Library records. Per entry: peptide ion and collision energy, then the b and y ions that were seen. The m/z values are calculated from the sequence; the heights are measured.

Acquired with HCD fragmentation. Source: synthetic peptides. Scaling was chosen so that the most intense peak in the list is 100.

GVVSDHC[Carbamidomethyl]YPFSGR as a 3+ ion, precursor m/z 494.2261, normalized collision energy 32
  157.097 Th, 19 (b2)
  175.119 Th, 4 (y1)
  232.140 Th, 3 (y2)
  256.166 Th, 3 (b3)
  282.150 Th, 16 (y5 2+)
  319.172 Th, 14 (y3)
  466.241 Th, 18 (y4)
  508.219 Th, 2 (b9 2+)
  512.227 Th, 24 (y8 2+)
  563.294 Th, 100 (y5)
  569.740 Th, 9 (y9 2+)
  613.256 Th, 34 (y10 2+)
  653.780 Th, 9 (b12 2+)
  662.791 Th, 61 (y11 2+)
  726.357 Th, 27 (y6)
  755.314 Th, 4 (b7)
  886.388 Th, 28 (y7)
  918.377 Th, 3 (b8)
  1023.447 Th, 2 (y8)
  1138.474 Th, 1 (y9)

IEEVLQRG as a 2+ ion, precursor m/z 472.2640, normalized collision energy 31
  232.140 Th, 5 (y2)
  243.134 Th, 34 (b2)
  360.199 Th, 16 (y3)
  372.177 Th, 11 (b3)
  473.283 Th, 34 (y4)
  572.352 Th, 33 (y5)
  701.394 Th, 100 (y6)
  830.437 Th, 56 (y7)

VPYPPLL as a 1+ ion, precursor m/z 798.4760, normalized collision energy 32
  197.128 Th, 5 (b2)
  245.186 Th, 1 (y2)
  342.239 Th, 10 (y3)
  360.192 Th, 2 (b3)
  439.292 Th, 100 (y4)
  457.245 Th, 9 (b4)
  554.297 Th, 2 (b5)
  602.355 Th, 4 (y5)
  667.381 Th, 4 (b6)
  699.408 Th, 3 (y6)

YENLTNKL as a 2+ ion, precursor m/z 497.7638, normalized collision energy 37
  132.102 Th, 17 (y1)
  260.197 Th, 69 (y2)
  293.113 Th, 100 (b2)
  374.240 Th, 42 (y3)
  407.156 Th, 34 (b3)
  475.287 Th, 42 (y4)
  520.240 Th, 4 (b4)
  588.372 Th, 11 (y5)
  702.414 Th, 39 (y6)
  831.457 Th, 16 (y7)

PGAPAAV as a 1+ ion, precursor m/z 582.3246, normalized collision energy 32
  155.081 Th, 9 (b2)
  189.123 Th, 8 (y2)
  226.119 Th, 33 (b3)
  260.160 Th, 5 (y3)
  323.171 Th, 16 (b4)
  357.213 Th, 100 (y4)
  394.208 Th, 24 (b5)
  428.250 Th, 10 (y5)
  465.246 Th, 37 (b6)
  485.272 Th, 1 (y6)

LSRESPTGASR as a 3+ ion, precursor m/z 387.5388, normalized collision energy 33
  175.119 Th, 26 (y1)
  201.123 Th, 4 (b2)
  262.151 Th, 15 (y2)
  333.188 Th, 11 (y3)
  335.680 Th, 4 (b6 2+)
  357.224 Th, 7 (b3)
  390.210 Th, 100 (y4)
  480.746 Th, 6 (y9 2+)
  486.267 Th, 7 (b4)
  491.257 Th, 47 (y5)
  524.263 Th, 34 (y10 2+)
  573.299 Th, 55 (b5)
  588.310 Th, 9 (y6)

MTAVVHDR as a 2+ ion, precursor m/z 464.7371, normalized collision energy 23
  175.119 Th, 11 (y1)
  233.095 Th, 45 (b2)
  263.640 Th, 4 (y4 2+)
  290.146 Th, 9 (y2)
  304.133 Th, 24 (b3)
  313.174 Th, 9 (y5 2+)
  348.693 Th, 62 (y6 2+)
  399.217 Th, 47 (y7 2+)
  403.201 Th, 23 (b4)
  427.205 Th, 43 (y3)
  502.269 Th, 5 (b5)
  526.273 Th, 83 (y4)
  625.342 Th, 42 (y5)
  639.328 Th, 4 (b6)
  696.379 Th, 100 (y6)
  754.355 Th, 5 (b7)
  797.426 Th, 43 (y7)

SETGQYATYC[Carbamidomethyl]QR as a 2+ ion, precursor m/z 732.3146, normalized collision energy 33
  175.119 Th, 15 (y1)
  217.082 Th, 45 (b2)
  303.178 Th, 8 (y2)
  318.130 Th, 12 (b3)
  375.151 Th, 4 (b4)
  463.208 Th, 26 (y3)
  481.213 Th, 2 (y7 2+)
  503.210 Th, 7 (b5)
  624.277 Th, 2 (y10 2+)
  626.271 Th, 33 (y4)
  666.273 Th, 3 (b6)
  727.319 Th, 66 (y5)
  798.356 Th, 100 (y6)
  961.420 Th, 90 (y7)
  1089.478 Th, 14 (y8)
  1146.500 Th, 34 (y9)
  1247.547 Th, 23 (y10)

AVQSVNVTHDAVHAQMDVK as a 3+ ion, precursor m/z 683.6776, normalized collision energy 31
  147.113 Th, 22 (y1)
  171.113 Th, 43 (b2)
  246.181 Th, 72 (y2)
  299.171 Th, 24 (b3)
  361.208 Th, 11 (y3)
  386.203 Th, 6 (b4)
  414.705 Th, 11 (y7 2+)
  492.249 Th, 9 (y4)
  499.758 Th, 4 (y9 2+)
  620.307 Th, 11 (y5)
  625.801 Th, 19 (y11 2+)
  676.325 Th, 35 (y12 2+)
  679.844 Th, 6 (b13 2+)
  691.344 Th, 24 (y6)
  725.859 Th, 13 (y13 2+)
  779.392 Th, 5 (b15 2+)
  782.880 Th, 60 (y14 2+)
  828.403 Th, 31 (y7)
  832.415 Th, 32 (y15 2+)
  875.931 Th, 100 (y16 2+)
  902.426 Th, 20 (b17 2+)
  927.472 Th, 6 (y8)
  939.960 Th, 36 (y17 2+)
  998.509 Th, 15 (y9)
  1051.517 Th, 7 (b10)
  1113.536 Th, 22 (y10)
  1221.622 Th, 7 (b12)
  1250.595 Th, 19 (y11)
  1351.642 Th, 20 (y12)
  1450.711 Th, 3 (y13)

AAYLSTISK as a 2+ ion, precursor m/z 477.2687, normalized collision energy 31
  143.081 Th, 31 (b2)
  147.113 Th, 8 (y1)
  234.145 Th, 31 (y2)
  306.145 Th, 22 (b3)
  347.229 Th, 13 (y3)
  406.232 Th, 6 (y7 2+)
  419.229 Th, 2 (b4)
  448.277 Th, 11 (y4)
  535.309 Th, 100 (y5)
  648.393 Th, 75 (y6)
  811.456 Th, 67 (y7)
  882.493 Th, 12 (y8)

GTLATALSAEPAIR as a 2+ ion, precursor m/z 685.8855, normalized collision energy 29
  159.076 Th, 3 (b2)
  175.119 Th, 9 (y1)
  272.160 Th, 15 (b3)
  288.203 Th, 1 (y2)
  343.198 Th, 16 (b4)
  428.748 Th, 2 (y8 2+)
  444.245 Th, 9 (b5)
  456.293 Th, 45 (y4)
  515.282 Th, 11 (b6)
  585.336 Th, 23 (y5)
  628.366 Th, 5 (b7)
  656.373 Th, 43 (y6)
  657.375 Th, 7 (y13 2+)
  715.398 Th, 3 (b8)
  743.405 Th, 100 (y7)
  856.489 Th, 68 (y8)
  927.526 Th, 44 (y9)
  1028.573 Th, 47 (y10)
  1099.611 Th, 15 (y11)
  1212.695 Th, 1 (y12)

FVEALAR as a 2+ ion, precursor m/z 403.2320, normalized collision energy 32
  175.119 Th, 14 (y1)
  246.156 Th, 4 (y2)
  247.144 Th, 8 (b2)
  359.240 Th, 6 (y3)
  430.277 Th, 28 (y4)
  559.320 Th, 100 (y5)
  658.388 Th, 20 (y6)

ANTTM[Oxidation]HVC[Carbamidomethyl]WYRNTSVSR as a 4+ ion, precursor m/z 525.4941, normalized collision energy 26
  186.087 Th, 18 (b2)
  287.135 Th, 3 (b3)
  361.219 Th, 2 (y3)
  448.251 Th, 2 (y4)
  476.566 Th, 3 (y11 3+)
  491.757 Th, 4 (y8 2+)
  522.253 Th, 8 (y12 3+)
  571.265 Th, 28 (y13 3+)
  584.797 Th, 9 (y9 2+)
  604.947 Th, 29 (y14 3+)
  638.630 Th, 100 (y15 3+)
  642.286 Th, 4 (b16 3+)
  664.812 Th, 19 (y10 2+)
  676.644 Th, 27 (y16 3+)
  714.346 Th, 10 (y11 2+)
  782.875 Th, 11 (y12 2+)
  856.393 Th, 3 (y13 2+)
  906.917 Th, 1 (y14 2+)